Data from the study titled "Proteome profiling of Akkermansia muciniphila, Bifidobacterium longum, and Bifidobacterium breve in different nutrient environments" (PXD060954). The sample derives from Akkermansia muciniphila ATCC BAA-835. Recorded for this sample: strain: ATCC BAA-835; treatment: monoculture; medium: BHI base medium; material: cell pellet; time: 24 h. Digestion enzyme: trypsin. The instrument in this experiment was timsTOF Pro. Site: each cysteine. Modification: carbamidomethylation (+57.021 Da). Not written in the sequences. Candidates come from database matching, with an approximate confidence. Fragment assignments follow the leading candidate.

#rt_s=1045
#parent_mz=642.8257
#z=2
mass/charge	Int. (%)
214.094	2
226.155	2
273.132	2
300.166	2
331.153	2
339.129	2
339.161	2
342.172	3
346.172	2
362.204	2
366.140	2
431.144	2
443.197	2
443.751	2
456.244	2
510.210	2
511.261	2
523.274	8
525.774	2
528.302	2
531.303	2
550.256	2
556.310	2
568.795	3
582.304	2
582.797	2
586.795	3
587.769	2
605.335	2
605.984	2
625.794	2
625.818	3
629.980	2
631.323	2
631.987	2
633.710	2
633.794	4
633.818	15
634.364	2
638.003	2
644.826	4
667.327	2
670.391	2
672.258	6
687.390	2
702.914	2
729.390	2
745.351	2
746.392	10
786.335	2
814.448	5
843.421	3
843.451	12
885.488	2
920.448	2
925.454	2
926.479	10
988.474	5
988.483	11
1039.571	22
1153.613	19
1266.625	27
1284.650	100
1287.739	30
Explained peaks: {"y7": 746.392, "y8": 843.451, "y9": 926.479, "y10": 1039.571, "y11": 1153.613, "b7": 667.327, "y11-17^2+": 568.795, "precursor-18^2+": 633.818, "precursor": 1284.650}
First choice: MNLT[Dehydrated]PGAAQMLR [0.90]
Modifications: dehydration on T4
Elemental formula: C54H93N17O15S2
Calculated monoisotopic mass: 1283.6478 Da
Explained intensity: 50%
Bond coverage: 6 of 11
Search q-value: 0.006
Protein match: PDZ/DHR/GLGF domain protein (Amuc_1844, B2UN50)